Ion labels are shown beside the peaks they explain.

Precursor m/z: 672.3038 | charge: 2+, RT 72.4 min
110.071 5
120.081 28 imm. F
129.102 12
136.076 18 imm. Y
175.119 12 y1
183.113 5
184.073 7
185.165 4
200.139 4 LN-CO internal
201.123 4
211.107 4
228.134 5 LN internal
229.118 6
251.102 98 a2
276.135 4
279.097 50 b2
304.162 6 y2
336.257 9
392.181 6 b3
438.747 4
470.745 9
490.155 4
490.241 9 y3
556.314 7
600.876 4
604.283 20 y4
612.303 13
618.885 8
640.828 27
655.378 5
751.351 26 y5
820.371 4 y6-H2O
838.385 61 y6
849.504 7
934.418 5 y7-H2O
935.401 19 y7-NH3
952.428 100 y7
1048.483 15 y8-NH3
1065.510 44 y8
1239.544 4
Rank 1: DYLNSFNWER
ID confidence: 99%
Modifications: none | Formula: C61H82N16O19 | Explained intensity: 78% | Bonds covered: 8 of 9 | Protein match: Apolipoprotein B-100 (APOB, P04114) | Location: 2124-2133 | Organism: Homo sapiens | Residues whose order the peaks leave open: D1-Y2

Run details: Taxonomy: Homo sapiens. Experimental condition: extract: HLA-I bound peptides (immunoprecipitation). The samples were not digested with a protease. MS/MS on Orbitrap Fusion Lumos, fragmentation by HCD.